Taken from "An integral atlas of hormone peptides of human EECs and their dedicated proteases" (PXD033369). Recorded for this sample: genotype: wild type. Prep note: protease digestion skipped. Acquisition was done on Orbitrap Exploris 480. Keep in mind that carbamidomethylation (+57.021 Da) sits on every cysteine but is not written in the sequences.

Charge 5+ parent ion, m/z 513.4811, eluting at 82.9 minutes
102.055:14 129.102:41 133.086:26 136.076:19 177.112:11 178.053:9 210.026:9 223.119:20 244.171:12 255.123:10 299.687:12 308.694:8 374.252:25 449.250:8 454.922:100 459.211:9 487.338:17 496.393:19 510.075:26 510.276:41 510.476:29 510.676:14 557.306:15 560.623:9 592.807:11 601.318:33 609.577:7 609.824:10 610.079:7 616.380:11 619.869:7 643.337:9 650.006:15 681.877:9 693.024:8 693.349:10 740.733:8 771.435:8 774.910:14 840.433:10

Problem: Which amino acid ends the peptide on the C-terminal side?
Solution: Lysine (K)

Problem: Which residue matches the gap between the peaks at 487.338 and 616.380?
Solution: The gap comes to 129.042. The residue that fits is glutamate (E), residue mass 129.043.

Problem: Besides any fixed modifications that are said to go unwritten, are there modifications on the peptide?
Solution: Nope.

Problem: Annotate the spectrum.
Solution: 374.252 = y3 +ARK; 487.338 = y4 +L; 244.171 = y4++; 616.380 = y5 +E; 308.694 = y5++; 681.877 = y11++; 454.922 = y11+++; 774.910 = y13++ +AD; 840.433 = y14++ +M; 560.623 = y14+++; 740.733 = y19+++; 643.337 = b6; 771.435 = b7 +K; 601.318 = b11++; 557.306 = b15+++; 650.006 = b17+++ +YD; 693.024 = b18+++ +E; 129.102 = y1-H2O; 299.687 = y5-H2O++; 592.807 = b11-NH3++; 510.075 = precursor-NH3^5; 102.055 = E immonium; 136.076 = Y immonium; 510.276 = precursor-NH3^5 iso1; 510.476 = precursor-NH3^5 iso2; 510.676 = precursor-NH3^5 iso3

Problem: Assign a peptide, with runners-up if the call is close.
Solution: KSQDLAKIMADIRAQYDELARK
Confidence: almost certain

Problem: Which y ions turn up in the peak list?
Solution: y3, y4, y5, y11, y13, y14 and y19.